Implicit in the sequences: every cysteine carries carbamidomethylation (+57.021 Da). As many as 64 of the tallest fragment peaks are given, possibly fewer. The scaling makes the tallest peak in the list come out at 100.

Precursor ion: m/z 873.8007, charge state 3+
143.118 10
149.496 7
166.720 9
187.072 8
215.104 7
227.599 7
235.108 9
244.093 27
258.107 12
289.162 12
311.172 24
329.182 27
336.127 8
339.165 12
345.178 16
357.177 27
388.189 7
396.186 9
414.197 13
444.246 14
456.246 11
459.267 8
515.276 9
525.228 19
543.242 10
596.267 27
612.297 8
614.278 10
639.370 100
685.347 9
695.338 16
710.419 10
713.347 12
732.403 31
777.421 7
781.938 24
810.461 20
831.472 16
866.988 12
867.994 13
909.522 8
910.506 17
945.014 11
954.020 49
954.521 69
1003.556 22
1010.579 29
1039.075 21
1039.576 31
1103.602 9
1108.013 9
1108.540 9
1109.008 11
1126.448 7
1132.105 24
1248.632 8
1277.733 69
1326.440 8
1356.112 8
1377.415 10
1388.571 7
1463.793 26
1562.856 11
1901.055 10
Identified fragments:
  187.072 b2
  244.093 b3
  258.107 internal-GEA
  289.162 y2
  329.182 a4
  339.165 b4-H2O
  345.178 internal-AVSS
  357.177 b4
  396.186 b5-H2O
  414.197 b5
  459.267 y4
  525.228 b6-H2O
  543.242 b6
  596.267 b7-H2O
  614.278 b7
  639.370 y12++
  685.347 a8
  695.338 b8-H2O
  713.347 b8
  732.403 y14++
  781.938 y15++
  810.461 y7
  831.472 y16++
  866.988 y17++
  909.522 y8
  910.506 y18++
  945.014 y19-H2O++
  954.020 y19++
  954.521 y19++ iso1
  1003.556 y20++
  1010.579 y9
  1039.075 y21++
  1039.576 y21++ iso1
  1103.602 y22++
  1132.105 y23++
  1277.733 y12
  1463.793 y14
  1562.856 y15
Proposed sequence: EGGIGEAVSSAVVGEPGITVTHLAVNR
Est. probability: 0.99
Other candidates: none in contention
Theoretical neutral mass: 2618.3664 Da
Intensity explained: 78%
Precursor neutral mass: 2618.380 Da
Residues whose order the peaks leave open: E1-G2, G14-E15, P16-I18, T21-L23, A24-V25, N26-R27

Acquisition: Derived from Homo sapiens. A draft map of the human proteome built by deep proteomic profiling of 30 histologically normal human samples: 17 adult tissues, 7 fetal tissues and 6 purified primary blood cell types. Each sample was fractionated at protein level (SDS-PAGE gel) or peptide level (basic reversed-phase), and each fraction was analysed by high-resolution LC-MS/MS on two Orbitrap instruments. Experimental condition: clinical group: histologically normal; time: adult; material: esophagus; extract: basic reversed-phase peptide fractionation; method: basic reversed-phase fractionation, LTQ Orbitrap Velos; fraction: 16. The method of fragmentation was HCD.